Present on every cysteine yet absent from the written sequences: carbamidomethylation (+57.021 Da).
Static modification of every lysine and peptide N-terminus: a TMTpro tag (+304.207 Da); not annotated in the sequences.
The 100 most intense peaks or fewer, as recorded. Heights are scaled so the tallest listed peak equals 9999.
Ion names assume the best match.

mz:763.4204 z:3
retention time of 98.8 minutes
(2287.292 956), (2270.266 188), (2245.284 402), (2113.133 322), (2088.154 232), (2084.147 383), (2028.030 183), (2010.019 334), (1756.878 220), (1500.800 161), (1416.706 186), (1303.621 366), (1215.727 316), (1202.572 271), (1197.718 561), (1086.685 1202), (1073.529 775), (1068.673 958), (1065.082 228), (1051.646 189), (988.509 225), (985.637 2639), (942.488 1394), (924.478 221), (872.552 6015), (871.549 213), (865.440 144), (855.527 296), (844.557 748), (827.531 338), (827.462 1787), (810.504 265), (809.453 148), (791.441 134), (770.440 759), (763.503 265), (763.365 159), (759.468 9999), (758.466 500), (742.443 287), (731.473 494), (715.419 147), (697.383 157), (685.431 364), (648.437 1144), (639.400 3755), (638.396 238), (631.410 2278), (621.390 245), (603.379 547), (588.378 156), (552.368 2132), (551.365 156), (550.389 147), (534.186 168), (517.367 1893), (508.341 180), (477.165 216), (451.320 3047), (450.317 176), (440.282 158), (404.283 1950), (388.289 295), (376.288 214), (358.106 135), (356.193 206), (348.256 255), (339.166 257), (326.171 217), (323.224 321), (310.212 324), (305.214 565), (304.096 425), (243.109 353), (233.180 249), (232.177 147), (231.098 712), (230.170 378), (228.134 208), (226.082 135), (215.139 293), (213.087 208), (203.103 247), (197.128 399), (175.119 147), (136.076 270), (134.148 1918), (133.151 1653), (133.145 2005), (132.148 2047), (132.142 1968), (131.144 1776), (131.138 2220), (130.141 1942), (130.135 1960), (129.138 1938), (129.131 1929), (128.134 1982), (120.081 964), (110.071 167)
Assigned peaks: y1 +K = 451.320 | y2 +T = 552.368 | y3 +S = 639.400 | y4 +M = 770.440 | y5 +G = 827.462 | y6 +D = 942.488 | y7 +M = 1073.529 | y8 +E = 1202.572 | y9 +T = 1303.621 | y10 +L = 1416.706 | b1 +V = 404.283 | b2 +I = 517.367 | b3 +N = 631.410 | b4 +Q = 759.468 | b5 +I = 872.552 | b6 +L = 985.637 | b7 +T = 1086.685 | b8 +E = 1215.727 | y3-H2O = 621.390 | y5-H2O = 809.453 | y6-H2O = 924.478 | b4-NH3 = 742.443 | b5-NH3 = 855.527 | b7-H2O = 1068.673 | b8-H2O = 1197.718 | b11-H2O = 1500.800 | a1 = 376.288 | a4 = 731.473 | a5 = 844.557 | int(LT-H2O) = 197.128 | int(TE-CO) = 203.103 | int(TE-H2O) = 213.087 | int(LT) = 215.139 | int(IN) = 228.134 | int(TE) = 231.098 | int(NQ) = 243.109 | int(MDG) = 304.096 | int(INQ) = 356.193 | int(TEMD) = 477.165 | whole tag = 305.214 | tag reporter = 128.134 | tag reporter = 129.131 | tag reporter = 129.138 | tag reporter = 130.135 | tag reporter = 130.141 | tag reporter = 131.138 | tag reporter = 131.144 | tag reporter = 132.142 | tag reporter = 132.148 | tag reporter = 133.145 | tag reporter = 133.151 | tag reporter = 134.148
Sequence: VINQILTEMDGMSTK [99%]
Modifications: only the fixed ones | Chemical formula: C86[13C]14H172N20[15N]4O31S2 | Monoisotopic mass: 2287.2413 Da | Mass error: -0.8 ppm | Backbone bonds with an ion: 14 of 14 | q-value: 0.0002 | Source protein: Transitional endoplasmic reticulum ATPase (Vcp, P46462) | Taxon: Rattus norvegicus | Precursor neutral mass: 2287.239 Da

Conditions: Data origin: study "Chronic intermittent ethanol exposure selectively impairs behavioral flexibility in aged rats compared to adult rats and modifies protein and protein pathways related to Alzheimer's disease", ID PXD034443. Material from Rattus norvegicus was analysed. Experimental condition: material: hippocampus; time: aged (70 weeks old at start); tmt mix: ethanol gavage and water gavage rats; fraction: 14. Peptides were produced with trypsin as the protease. The data come from Q Exactive HF.